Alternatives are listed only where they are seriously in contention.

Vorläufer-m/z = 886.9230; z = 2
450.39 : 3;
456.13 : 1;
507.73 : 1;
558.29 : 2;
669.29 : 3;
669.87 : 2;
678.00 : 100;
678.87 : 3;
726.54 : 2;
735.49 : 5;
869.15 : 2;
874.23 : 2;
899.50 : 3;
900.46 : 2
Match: SSEDPNEDIVERNIR
Probability: 0.90
Molecular formula: C71H117N23O30
Backbone bonds with an ion: 4 of 14
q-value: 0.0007
Organism: Homo sapiens
Observed mass: 1771.831 Da
Order not fixed by the main ion series: S1-E3, P5-D8, I9-E11, R12-R15
Identified fragments:
450.39  y7 2+
558.29  y4
669.29  y5-H2O
678.00  y11 2+
735.49  y12 2+
874.23  b8
899.50  y7
900.46  y7 isotope

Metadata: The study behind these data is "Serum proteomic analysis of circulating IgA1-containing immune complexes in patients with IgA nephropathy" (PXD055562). Species sampled: Homo sapiens. Enzyme: trypsin. These spectra were measured on LTQ Orbitrap Velos. Fragment masses are of low resolution, good to about 0.5 m/z.